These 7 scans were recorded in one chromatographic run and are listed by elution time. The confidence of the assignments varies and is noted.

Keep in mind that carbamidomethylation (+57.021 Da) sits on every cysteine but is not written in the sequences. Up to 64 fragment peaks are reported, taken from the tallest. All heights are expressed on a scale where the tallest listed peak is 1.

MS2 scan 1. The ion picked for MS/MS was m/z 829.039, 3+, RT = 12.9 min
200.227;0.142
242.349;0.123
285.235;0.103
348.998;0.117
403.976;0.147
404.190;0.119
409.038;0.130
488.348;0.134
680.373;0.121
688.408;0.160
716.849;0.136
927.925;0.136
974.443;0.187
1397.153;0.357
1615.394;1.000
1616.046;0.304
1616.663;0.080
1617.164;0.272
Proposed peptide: no confident match

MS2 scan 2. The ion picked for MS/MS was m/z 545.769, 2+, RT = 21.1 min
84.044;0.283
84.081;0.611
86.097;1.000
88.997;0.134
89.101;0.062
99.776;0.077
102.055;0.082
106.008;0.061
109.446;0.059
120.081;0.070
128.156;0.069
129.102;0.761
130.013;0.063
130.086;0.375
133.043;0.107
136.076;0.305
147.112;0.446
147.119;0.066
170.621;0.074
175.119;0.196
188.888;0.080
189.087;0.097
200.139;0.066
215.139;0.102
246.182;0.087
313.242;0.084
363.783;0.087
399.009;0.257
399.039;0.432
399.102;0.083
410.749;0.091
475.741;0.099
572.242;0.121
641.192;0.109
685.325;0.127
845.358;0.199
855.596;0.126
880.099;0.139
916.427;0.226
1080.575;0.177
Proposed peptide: DNRGEICVK (good)
Explained intensity: 55%
Bonds covered: 4 of 8
From protein: long-chain-fatty-acid--CoA ligase (A0A3Q0KV18)
Fragment ions: Imm-L/I (86.097), y1-H2O (129.102), Imm-K-NH3 (84.081), y1 (147.112), y1-NH3 (130.086), Imm-E-H2O (84.044), b7 (845.358), b6 (685.325), b5 (572.242), Imm-C(cam) (133.043), y2 (246.182), Imm-E (102.055)

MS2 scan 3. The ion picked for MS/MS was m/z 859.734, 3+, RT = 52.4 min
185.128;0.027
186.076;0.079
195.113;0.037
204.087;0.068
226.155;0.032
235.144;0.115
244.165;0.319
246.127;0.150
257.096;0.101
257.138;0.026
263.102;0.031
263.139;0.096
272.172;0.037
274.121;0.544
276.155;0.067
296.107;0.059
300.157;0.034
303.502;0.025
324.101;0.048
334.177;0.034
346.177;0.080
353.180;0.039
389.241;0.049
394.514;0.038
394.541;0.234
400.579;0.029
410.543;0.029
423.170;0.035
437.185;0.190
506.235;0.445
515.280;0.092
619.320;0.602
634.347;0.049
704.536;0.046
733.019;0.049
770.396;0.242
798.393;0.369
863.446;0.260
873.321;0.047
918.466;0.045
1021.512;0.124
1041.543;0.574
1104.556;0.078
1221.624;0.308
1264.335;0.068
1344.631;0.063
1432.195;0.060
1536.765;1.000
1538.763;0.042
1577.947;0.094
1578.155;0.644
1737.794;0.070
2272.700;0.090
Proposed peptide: no reliable match

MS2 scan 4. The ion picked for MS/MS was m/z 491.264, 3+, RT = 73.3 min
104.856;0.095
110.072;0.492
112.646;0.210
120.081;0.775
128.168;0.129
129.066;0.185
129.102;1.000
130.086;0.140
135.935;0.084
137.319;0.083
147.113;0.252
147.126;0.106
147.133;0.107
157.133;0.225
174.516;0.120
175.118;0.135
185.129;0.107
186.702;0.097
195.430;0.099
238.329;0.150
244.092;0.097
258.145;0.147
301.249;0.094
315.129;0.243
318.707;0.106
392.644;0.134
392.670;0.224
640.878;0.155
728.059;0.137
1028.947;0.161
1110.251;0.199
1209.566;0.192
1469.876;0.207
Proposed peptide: unknown

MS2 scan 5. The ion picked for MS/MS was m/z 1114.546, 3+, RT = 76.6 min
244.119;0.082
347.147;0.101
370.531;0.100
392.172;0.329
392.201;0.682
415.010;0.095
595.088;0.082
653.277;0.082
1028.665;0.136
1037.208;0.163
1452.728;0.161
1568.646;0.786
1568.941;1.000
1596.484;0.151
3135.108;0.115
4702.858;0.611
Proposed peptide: no reliable match

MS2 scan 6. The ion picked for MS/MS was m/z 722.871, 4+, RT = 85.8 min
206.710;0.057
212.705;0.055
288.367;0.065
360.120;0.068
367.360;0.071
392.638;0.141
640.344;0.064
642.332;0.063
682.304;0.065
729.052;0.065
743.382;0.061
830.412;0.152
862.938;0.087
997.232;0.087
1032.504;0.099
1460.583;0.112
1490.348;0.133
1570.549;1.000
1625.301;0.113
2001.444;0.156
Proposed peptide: WTEQHRNLVYILMDSYRHAQSLK (tentative) or NHIMEHLEEVILGQVLTTSTGQNPAR with an M+1 precursor (speculative)
Fragment ions for the leading candidate: y14++ (862.938), b5 (682.304)

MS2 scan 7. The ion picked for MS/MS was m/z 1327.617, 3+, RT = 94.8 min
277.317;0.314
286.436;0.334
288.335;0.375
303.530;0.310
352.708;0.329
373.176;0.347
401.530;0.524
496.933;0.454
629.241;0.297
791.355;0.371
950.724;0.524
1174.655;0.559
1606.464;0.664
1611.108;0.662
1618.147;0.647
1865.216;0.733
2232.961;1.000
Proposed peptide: unknown

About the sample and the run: Sample organism: Schistosoma mansoni. Recorded for this sample: material: esophageal fragment; time: adult, 45 days after mouse infection. Proteins were proteolysed with trypsin.